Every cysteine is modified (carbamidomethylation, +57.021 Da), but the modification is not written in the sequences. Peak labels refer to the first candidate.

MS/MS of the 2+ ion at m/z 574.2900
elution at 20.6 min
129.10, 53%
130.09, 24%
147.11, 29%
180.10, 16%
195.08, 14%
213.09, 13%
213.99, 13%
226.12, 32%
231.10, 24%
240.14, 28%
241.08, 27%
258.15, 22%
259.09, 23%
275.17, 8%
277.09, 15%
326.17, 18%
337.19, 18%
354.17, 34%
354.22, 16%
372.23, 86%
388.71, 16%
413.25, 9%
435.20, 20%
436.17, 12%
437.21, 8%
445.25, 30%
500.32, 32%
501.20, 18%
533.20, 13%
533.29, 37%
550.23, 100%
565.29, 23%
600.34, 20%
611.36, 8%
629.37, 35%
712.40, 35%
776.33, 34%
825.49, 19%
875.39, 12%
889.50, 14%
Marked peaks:
147.11  y1 +K
275.17  y2 +Q
372.23  y3 +P
500.32  y4 +K
629.37  y5 +E
388.71  y6²⁺ +M(ox)
889.50  y7 +L
445.25  y7²⁺
259.09  b2 +EE
437.21  b7²⁺
129.10  y1-H2O
130.09  y1-NH3
258.15  y2-NH3
354.22  y3-H2O
611.36  y5-H2O
712.40  y6-CH4SO
825.49  y7-CH4SO
413.25  y7-CH4SO²⁺
241.08  b2-H2O
354.17  b3-H2O
501.20  b4-H2O
231.10  a2
565.29  precursor-H2O²⁺
226.12  PQ internal
277.09  M(ox)E internal
Leading candidate: EELM(ox)EKPQK
How sure: very high, 99%
Lower-ranked matches: n/a
Modified residues: oxidation on M4 | Chemical formula: C48H82N12O18S | Error: +5.5 ppm | Intensity explained: 63% | Species: Homo sapiens | Precursor neutral mass: 1146.565 Da | Order not shown by the fragments: none

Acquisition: The sample is from Homo sapiens. The fragments were produced by HCD.